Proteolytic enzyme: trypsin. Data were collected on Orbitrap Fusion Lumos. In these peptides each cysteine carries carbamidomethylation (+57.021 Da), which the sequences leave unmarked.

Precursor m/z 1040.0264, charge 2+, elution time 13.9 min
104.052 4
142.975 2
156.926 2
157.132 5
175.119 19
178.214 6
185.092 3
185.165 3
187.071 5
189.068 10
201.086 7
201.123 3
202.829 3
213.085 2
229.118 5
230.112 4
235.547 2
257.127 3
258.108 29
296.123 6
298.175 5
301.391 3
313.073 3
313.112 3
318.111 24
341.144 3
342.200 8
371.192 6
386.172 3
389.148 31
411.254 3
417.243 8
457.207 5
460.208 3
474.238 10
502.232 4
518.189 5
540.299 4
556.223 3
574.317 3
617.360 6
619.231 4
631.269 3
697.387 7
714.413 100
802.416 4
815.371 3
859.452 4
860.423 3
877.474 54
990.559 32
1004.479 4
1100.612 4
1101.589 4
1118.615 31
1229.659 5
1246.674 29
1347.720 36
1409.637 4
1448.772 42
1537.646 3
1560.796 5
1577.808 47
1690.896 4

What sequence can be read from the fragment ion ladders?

Neutral precursor mass: 2078.038 Da, from m/z 1040.0264 at charge 2+.

The y ions, taken from the C-terminus, build up from water plus a proton (19.018):
y1 175.119: +156.101 = R
y3 417.243: +242.124 = possibly E + L/I, or K + N
y5 617.360: +200.117 = possibly L/I + S, or T + V
y6 714.413: +97.053 = P
y7 877.474: +163.061 = Y
y8 990.559: +113.085 = L/I
y9 1118.615: +128.056 = Q
y10 1246.674: +128.059 = Q
y11 1347.720: +101.046 = T
y12 1448.772: +101.052 = T
y13 1577.808: +129.036 = E
y14 1690.896: +113.088 = L/I
Final y -> MH+: 388.15 = a gap (residues unknown)

b series | from N-terminus | start H+ (1.007):
b2 189.068: +188.061 = possibly G + M, or S + T
b3 318.111: +129.043 = E
b4 389.148: +71.037 = A
b5 502.232: +113.084 = L/I
b6 631.269: +129.037 = E

From these steps alone: {188.061}EALETTQQLYP{200.117}{242.124}R. Any L could be I.

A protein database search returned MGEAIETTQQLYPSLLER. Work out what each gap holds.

Gap 188.061 -> MG (188.062)
Gap 200.117 -> SL (200.116)
Gap 242.124 -> LE (242.127)
Peptide mass: 2078.035 Da (calculated).

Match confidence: 0.99
Interpreted peaks: 714.413 y6; 877.474 y7; 1577.808 y13; 1448.772 y12; 1347.720 y11; 990.559 y8; 1118.615 y9; 389.148 b4; 1246.674 y10; 258.108 int. GEA; 318.111 b3; 175.119 y1; 474.238 a5; 189.068 b2; 417.243 y3; 201.086 int. EA; 697.387 y6-NH3; 371.192 int. GEAI; 617.360 y5; 1229.659 y10-NH3; 187.071 int. GE; 1560.796 y13-NH3; 298.175 int. PSL; 1690.896 y14; 1101.589 y9-NH3; 104.052 Imm-M; 540.299 int. PSLLE; 502.232 b5; 230.112 int. TQ; 1100.612 y9-H2O; 201.123 int. SL; 185.092 int. PS; 631.269 b6